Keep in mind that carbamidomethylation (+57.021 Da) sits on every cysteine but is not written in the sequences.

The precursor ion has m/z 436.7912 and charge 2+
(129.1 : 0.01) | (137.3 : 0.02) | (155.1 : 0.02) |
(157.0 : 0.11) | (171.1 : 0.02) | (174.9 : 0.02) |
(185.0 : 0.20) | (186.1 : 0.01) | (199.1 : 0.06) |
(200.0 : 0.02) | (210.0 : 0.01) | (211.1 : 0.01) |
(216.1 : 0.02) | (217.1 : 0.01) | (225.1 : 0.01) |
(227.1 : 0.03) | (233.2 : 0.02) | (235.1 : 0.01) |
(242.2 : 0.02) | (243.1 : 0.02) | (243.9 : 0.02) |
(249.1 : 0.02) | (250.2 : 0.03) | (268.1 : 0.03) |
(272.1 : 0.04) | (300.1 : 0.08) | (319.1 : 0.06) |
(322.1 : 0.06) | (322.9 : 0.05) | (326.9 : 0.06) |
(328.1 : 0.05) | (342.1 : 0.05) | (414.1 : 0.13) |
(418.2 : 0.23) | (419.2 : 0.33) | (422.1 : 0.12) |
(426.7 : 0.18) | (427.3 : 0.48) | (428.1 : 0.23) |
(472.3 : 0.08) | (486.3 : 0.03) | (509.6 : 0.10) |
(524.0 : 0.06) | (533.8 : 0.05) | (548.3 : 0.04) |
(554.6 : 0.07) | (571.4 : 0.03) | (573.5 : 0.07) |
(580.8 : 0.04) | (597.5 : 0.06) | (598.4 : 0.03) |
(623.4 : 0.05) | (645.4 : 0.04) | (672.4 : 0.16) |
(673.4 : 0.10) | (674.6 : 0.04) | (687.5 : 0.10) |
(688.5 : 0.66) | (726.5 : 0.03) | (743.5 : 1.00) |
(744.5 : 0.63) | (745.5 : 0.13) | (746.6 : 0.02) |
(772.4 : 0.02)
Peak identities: none
Best candidate: not identified

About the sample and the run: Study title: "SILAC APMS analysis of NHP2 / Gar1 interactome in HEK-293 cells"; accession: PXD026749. The biological material was derived from Homo sapiens. Triple SILAC (K0R0 control, K4R6 GFP-NHP2, K8R10 GFP-GAR1) HEK293 Flp-In T-REx cells; GFP-Trap IP, pooled beads, SDS elution, SDS-PAGE, 10 gel slices, in-gel trypsin digestion; nanoLC-MS/MS on LTQ Orbitrap Elite with CID ion-trap MS/MS. Conditions of this sample: strain: HEK293 Flp-In T-REx; material: GFP-Trap immunoprecipitate from whole-cell extract; treatment: doxycycline induction of GFP-tagged bait; time: 3 h induction; extract: SDS-PAGE gel slices, in-gel trypsin digest; mixed silac conditions: parental control cells (light), GFP-NHP2 (medium), GFP-GAR1 (heavy). Peptides were generated by digestion with trypsin. Spectra were acquired on LTQ Orbitrap Elite. Expect fragment mass errors of up to 0.5 m/z.